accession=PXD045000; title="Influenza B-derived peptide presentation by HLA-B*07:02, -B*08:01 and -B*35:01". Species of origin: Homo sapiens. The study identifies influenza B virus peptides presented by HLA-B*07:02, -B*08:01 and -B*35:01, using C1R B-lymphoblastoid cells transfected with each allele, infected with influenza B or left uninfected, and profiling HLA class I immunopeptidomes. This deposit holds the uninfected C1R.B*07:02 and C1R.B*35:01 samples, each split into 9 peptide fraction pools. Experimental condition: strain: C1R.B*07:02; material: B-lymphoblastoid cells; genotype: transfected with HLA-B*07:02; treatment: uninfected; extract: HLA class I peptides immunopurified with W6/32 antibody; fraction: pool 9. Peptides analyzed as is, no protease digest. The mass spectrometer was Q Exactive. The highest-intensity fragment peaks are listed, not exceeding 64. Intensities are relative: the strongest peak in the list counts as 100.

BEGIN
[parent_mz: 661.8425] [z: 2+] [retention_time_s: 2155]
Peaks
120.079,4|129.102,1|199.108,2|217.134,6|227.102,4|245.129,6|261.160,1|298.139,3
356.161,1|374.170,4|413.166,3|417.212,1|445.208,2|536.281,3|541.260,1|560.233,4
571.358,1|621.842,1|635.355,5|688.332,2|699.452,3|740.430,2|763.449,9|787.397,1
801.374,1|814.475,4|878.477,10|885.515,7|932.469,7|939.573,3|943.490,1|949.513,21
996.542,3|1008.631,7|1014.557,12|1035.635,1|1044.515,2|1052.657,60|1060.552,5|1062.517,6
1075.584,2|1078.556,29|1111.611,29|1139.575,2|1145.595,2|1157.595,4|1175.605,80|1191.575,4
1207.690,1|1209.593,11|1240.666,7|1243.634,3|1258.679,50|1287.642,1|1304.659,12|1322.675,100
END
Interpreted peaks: y4 536.281; y5 +V 635.355; y6 +K 763.449; y7 +D 878.477; y8 +A 949.513; y9 +E 1078.556; y10 +P 1175.605; b2 +FP 245.129; b3 +E 374.170; b4 +A 445.208; b5 +D 560.233; b6 +K 688.332; b7 +V 787.397; b8 +R 943.490; b10 +TM[Oxidation] 1191.575; y5-CH4SO 571.358; y6-CH4SO 699.452; y7-CH4SO 814.475; y8-CH4SO 885.515; y9-CH4SO 1014.557; y9-H2O 1060.552; y10-CH4SO 1111.611; y10-H2O 1157.595; b3-H2O 356.161; a2 217.134; a4 417.212; parent 1322.675; internal PEA 298.139; internal PEAD 413.166; internal PEADK 541.260; imm(F) 120.079
Likeliest peptide: FPEADKVRTM[Oxidation]L (0.99)
Mods: oxidation on M10; Formula: C58H95N15O18S; Theoretical neutral mass: 1321.6700 Da; Precursor mass error: +0.3 ppm; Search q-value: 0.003